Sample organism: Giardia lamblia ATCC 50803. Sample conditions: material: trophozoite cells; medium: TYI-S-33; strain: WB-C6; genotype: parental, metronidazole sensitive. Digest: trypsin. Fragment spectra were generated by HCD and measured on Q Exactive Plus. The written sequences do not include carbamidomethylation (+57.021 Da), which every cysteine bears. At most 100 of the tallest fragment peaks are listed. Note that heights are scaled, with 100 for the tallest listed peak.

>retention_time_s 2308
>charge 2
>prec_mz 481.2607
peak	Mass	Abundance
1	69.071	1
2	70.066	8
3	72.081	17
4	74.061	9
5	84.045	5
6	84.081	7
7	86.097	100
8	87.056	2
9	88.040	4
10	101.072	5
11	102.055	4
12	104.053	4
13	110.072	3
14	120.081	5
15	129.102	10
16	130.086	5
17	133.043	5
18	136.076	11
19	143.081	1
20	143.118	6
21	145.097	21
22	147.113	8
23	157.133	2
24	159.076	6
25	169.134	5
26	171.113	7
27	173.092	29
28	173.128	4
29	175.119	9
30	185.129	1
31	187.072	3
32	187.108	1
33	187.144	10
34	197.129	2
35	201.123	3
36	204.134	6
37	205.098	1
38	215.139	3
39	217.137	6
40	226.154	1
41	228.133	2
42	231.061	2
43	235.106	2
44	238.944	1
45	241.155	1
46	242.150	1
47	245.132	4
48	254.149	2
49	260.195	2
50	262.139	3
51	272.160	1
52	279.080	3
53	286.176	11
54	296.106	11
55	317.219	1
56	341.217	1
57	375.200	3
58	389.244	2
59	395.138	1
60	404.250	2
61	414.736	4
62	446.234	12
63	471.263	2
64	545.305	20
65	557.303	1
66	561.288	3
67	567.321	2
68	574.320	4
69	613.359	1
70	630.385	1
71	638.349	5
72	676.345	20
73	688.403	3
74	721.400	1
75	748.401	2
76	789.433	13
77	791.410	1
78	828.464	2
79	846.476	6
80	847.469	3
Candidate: TALMVAAER (confidence 0.99)
Modifications: none
Calculated monoisotopic mass: 960.5063 Da
Bond coverage: 6 of 8
Measured neutral mass: 960.507 Da
Ion assignments:
- 72.081: immonium V
- 74.061: a1
- 84.045: immonium E-H2O
- 86.097: immonium L/I
- 102.055: immonium E
- 104.053: immonium M
- 143.081: internal AA
- 143.118: internal VA-CO
- 145.097: a2
- 157.133: internal AL-CO
- 171.113: internal VA
- 173.092: b2
- 175.119: y1
- 185.129: internal AL
- 217.137: internal LM-CO
- 242.150: internal VAA
- 245.132: internal LM
- 286.176: b3
- 375.200: y3
- 446.234: y4
- 545.305: y5
- 676.345: y6
- 789.433: y7